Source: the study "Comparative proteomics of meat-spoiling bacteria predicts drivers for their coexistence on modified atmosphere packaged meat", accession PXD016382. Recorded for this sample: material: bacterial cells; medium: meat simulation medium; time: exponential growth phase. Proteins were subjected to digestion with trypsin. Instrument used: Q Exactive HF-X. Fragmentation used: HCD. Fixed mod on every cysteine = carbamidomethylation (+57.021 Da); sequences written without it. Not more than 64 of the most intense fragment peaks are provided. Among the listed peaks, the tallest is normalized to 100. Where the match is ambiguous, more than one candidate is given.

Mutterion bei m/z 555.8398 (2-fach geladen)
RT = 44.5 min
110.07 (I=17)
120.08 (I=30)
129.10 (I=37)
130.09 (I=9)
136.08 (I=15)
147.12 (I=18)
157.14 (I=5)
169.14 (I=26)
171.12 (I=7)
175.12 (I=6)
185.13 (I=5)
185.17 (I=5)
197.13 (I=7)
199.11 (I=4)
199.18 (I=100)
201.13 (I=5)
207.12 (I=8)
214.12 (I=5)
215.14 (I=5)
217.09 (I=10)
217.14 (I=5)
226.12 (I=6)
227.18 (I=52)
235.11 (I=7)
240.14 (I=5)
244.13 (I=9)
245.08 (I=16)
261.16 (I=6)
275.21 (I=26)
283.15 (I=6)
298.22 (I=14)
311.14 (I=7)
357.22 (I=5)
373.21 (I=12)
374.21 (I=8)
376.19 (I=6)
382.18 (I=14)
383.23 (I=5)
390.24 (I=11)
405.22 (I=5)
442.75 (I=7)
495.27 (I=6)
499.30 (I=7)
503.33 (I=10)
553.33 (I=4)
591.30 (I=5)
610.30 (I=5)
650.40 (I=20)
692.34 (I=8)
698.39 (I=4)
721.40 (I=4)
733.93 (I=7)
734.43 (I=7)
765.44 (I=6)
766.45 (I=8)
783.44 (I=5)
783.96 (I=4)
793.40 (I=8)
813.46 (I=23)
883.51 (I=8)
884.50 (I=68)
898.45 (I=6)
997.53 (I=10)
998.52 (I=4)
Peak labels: 147.12: y1 | 275.21: y2 | 390.24: y3 | 503.33: y4 | 650.40: y5 | 813.46: y6 | 884.50: y7 | 442.75: y7^2 | 499.30: y8^2 | 227.18: b2 | 298.22: b3 | 129.10: y1-18 | 130.09: y1-17 | 373.21: y3-17 | 199.18: a2 | 157.14: internal-LA-28 | 185.13: internal-LA | 207.12: internal-AY-28 | 235.11: internal-AY | 244.13: internal-DK | 283.15: internal-YF-28 | 311.14: internal-YF | 357.22: internal-IDK | 376.19: internal-FID | 382.18: internal-AYF | 495.27: internal-LAYF | 120.08: imm F | 136.08: imm Y
Assignment: LLAYFIDKK - 99%
PTMs: none | Elemental formula: C55H87N11O13 | Monoisotopic mass: 1109.6485 Da | Matched intensity: 68% | Bonds covered: 8 of 8 | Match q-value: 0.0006 | Protein's organism: Brochothrix thermosphacta | Measured neutral mass: 1109.665 Da | Order taken from the database: none